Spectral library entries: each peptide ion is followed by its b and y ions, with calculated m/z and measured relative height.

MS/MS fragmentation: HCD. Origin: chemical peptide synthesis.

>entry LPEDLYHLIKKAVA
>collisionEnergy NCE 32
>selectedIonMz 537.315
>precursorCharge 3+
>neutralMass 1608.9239
peak_mz,rel. int.,Ion
748.93,100,y13 2+
700.40,59,y12 2+
516.35,25,y5
635.88,23,y11 2+
211.14,18,b2
434.71,16,b7 2+
629.43,16,y6
189.12,14,y2
440.29,14,y8 2+
742.52,14,y7
868.42,14,b7
455.21,11,b4
578.37,11,y10 2+
981.50,11,b8
371.76,9,y7 2+
388.26,9,y4
879.58,9,y8
521.82,7,y9 2+
491.26,5,b8 2+
$$$$

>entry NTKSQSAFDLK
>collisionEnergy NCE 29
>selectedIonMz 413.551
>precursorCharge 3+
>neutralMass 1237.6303
peak_mz,rel. int.,Ion
260.20,100,y2
522.29,92,y4
147.11,40,y1
593.33,38,y5
680.36,35,y6
375.22,32,y3
895.45,26,y8
261.65,14,y4 2+
512.28,12,y9 2+
216.10,11,b2
562.80,10,y10 2+
559.28,6,b5
646.32,5,b6
808.42,5,y7
431.22,4,b4
297.17,3,y5 2+
323.66,2,b6 2+
344.19,2,b3
717.35,2,b7
$$$$

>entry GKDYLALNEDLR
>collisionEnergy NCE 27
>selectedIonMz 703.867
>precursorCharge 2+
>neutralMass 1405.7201
peak_mz,rel. int.,Ion
830.44,100,y7
943.52,53,y8
1221.61,53,y10
288.20,52,y2
759.40,46,y6
186.12,30,b2
646.32,30,y5
1106.58,29,y9
1119.53,25,b10
301.15,24,b3
577.30,23,b5
464.21,19,b4
648.34,17,b6
761.42,13,b7
532.27,7,y4
175.12,6,y1
675.36,5,y11 2+
403.23,4,y3
560.27,2,b10 2+
875.46,2,b8
1004.50,2,b9
1232.62,2,b11
$$$$

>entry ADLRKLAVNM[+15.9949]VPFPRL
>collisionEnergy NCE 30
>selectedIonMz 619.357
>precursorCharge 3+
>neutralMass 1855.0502
peak_mz,rel. int.,Ion
629.38,100,y5
315.19,11,y5 2+
564.81,11,b10 2+
728.45,10,y6
614.35,8,b11 2+
132.10,6,y1
385.26,6,y3
867.54,4,b8
434.27,3,b8 2+
532.32,3,y4
768.47,3,b7
875.48,3,y7
456.26,2,b4
491.30,2,b9 2+
697.44,2,b6
700.91,2,y12 2+
981.58,2,b9
989.52,2,y8
1227.69,2,b11
384.74,1,b7 2+
495.27,1,y8 2+
$$$$

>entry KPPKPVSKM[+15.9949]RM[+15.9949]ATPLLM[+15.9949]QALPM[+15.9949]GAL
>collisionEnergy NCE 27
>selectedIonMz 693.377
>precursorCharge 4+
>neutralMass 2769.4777
peak_mz,rel. int.,Ion
718.72,100,b19 3+
504.25,71,y5
695.05,47,b18 3+
756.42,38,b20 3+
652.36,30,b17 3+
132.10,29,y1
904.52,26,b16 2+
1134.13,22,b20 2+
847.98,19,b15 2+
603.35,17,b16 3+
978.04,17,b17 2+
203.14,10,y2
260.16,9,y3
565.65,8,b15 3+
617.33,8,y6
1077.58,8,b19 2+
226.15,7,b2
742.91,7,b13 2+
856.79,7,b23 3+
688.37,5,y7
881.47,3,y24 3+
1042.06,3,b18 2+
323.21,2,b3
407.20,2,y4
451.30,2,b4
527.96,2,b14 3+
692.38,2,b12 2+
880.47,2,b24 3+
324.22,1,b6 2+
495.61,1,b13 3+
$$$$

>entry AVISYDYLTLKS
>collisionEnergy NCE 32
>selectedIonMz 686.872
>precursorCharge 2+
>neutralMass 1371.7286
peak_mz,rel. int.,Ion
1089.55,100,y9
171.11,84,b2
1002.51,48,y8
1202.63,40,y10
839.45,31,y7
448.28,28,y4
234.14,27,y2
724.42,22,y6
284.20,18,b3
561.36,15,y5
347.23,11,y3
371.23,9,b4
812.38,3,b7
106.05,2,y1
$$$$

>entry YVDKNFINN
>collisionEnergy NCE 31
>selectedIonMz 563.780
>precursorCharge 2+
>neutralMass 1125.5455
peak_mz,rel. int.,Ion
247.10,100,y2
133.06,95,y1
864.42,79,y7
767.37,67,b6
263.14,44,b2
880.46,35,b7
375.20,23,y6 2+
620.30,20,b5
963.49,14,y8
749.39,11,y6
378.17,10,b3
506.26,10,b4
360.19,9,y3
994.50,9,b8
621.30,7,y5
384.19,5,b6 2+
507.26,5,y4
$$$$

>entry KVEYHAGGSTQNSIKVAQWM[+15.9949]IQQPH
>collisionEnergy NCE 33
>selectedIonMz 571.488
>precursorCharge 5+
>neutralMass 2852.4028
peak_mz,rel. int.,Ion
253.13,100,y2
156.08,68,y1
622.33,34,y5
509.25,19,y4
329.17,14,b5 2+
680.32,14,b13 2+
579.78,13,b11 2+
381.19,12,y3
728.37,12,b6
636.80,11,b12 2+
736.86,11,b14 2+
515.75,10,b10 2+
657.34,10,b5
769.37,8,y6
465.23,7,b9 2+
949.99,7,b18 2+
590.98,6,b17 3+
364.69,5,b6 2+
421.71,5,b8 2+
520.28,5,b4
885.96,5,b17 2+
567.30,4,b16 3+
842.42,4,b8
228.17,3,b2
311.67,3,y5 2+
357.21,3,b3
393.20,3,b7 2+
478.23,3,y7 2+
633.66,3,b18 3+
850.44,3,b16 2+
385.19,2,y6 2+
453.88,2,b13 3+
690.35,2,y18 3+
695.69,2,b19 3+
800.91,2,b15 2+
848.44,2,y14 2+
929.45,2,b9
955.45,2,y7
1030.50,2,b10
255.13,1,y4 2+
565.96,1,y14 3+
642.33,1,y16 3+
1158.55,1,b11
$$$$

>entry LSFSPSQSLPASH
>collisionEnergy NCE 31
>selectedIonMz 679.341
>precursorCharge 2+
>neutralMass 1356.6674
peak_mz,rel. int.,Ion
411.20,100,y4
923.46,76,y9
462.23,64,y9 2+
156.08,33,y1
1010.49,24,y10
201.12,23,b2
611.31,20,y6
505.75,17,y10 2+
826.41,17,y8
243.11,14,y2
435.22,12,b4
524.28,12,y5
1157.56,7,y11
348.19,6,b3
739.37,6,y7
314.15,5,y3
1244.59,4,y12
579.28,2,y11 2+
747.37,2,b7
370.19,1,y7 2+
413.71,1,y8 2+
834.40,1,b8
$$$$

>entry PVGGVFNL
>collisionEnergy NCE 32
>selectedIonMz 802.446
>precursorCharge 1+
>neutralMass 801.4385
peak_mz,rel. int.,Ion
311.17,100,b4
410.24,93,b5
197.13,36,b2
557.31,35,b6
246.14,18,y2
254.15,18,b3
393.21,16,y3
606.32,11,y6
671.35,11,b7
$$$$

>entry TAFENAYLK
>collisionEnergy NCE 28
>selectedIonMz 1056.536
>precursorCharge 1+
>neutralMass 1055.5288
peak_mz,rel. int.,Ion
634.28,100,b6
423.26,67,y3
608.34,67,y5
797.35,60,b7
494.30,52,y4
884.45,39,y7
737.38,26,y6
910.43,26,b8
449.20,17,b4
563.25,16,b5
320.16,14,b3
260.20,11,y2
147.11,10,y1
173.09,6,b2
955.49,5,y8
$$$$

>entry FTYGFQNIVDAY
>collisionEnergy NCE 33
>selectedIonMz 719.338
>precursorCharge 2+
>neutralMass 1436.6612
peak_mz,rel. int.,Ion
182.08,100,y1
253.12,31,y2
858.38,29,b7
971.46,18,b8
744.34,13,b6
249.12,11,b2
616.28,10,b5
469.21,9,b4
368.15,7,y3
1185.56,3,b10
467.21,2,y4
$$$$

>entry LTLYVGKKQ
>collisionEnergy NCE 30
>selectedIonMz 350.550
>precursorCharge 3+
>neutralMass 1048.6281
peak_mz,rel. int.,Ion
460.29,100,y4
722.42,90,y6
559.36,88,y5
215.14,78,b2
275.17,62,y2
361.71,38,y6 2+
147.08,16,y1
403.27,14,y3
418.26,14,y7 2+
280.18,9,y5 2+
468.78,9,y8 2+
835.50,3,y7
452.29,2,b8 2+
$$$$

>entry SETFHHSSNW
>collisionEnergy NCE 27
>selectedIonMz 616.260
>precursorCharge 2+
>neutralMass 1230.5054
peak_mz,rel. int.,Ion
514.22,100,b9 2+
1027.42,55,b9
217.08,53,b2
1015.44,50,y8
508.22,40,y8 2+
205.10,36,y1
914.39,32,y7
319.14,29,y2
767.32,28,y6
739.32,25,b6
913.38,25,b8
826.35,24,b7
630.26,22,y5
318.13,19,b3
602.26,19,b5
457.19,10,b8 2+
572.74,10,y9 2+
406.17,9,y3
413.68,6,b7 2+
457.70,5,y7 2+
493.20,4,y4
465.20,2,b4
$$$$